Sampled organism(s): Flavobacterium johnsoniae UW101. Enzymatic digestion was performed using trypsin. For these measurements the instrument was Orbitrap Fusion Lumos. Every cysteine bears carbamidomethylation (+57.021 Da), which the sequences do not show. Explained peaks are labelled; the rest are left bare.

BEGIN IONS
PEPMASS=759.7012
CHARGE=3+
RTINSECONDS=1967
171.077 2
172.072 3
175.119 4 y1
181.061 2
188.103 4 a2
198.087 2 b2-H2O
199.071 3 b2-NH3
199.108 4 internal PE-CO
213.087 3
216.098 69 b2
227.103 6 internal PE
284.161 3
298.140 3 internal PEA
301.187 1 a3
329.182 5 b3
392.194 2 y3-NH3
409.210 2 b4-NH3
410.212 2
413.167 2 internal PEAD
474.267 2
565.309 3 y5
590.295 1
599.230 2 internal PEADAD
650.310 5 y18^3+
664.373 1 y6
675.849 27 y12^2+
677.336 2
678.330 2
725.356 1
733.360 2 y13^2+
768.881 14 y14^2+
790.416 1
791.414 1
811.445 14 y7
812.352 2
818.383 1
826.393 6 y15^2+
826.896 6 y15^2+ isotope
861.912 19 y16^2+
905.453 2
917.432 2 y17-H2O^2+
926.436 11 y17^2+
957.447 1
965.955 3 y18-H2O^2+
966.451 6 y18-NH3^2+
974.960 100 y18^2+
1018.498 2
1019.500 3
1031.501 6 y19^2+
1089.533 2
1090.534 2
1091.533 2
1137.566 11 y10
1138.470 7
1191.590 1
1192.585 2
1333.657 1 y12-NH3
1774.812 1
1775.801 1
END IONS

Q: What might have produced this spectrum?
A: TNIPEADADGRPNDFVGVYAR - 99%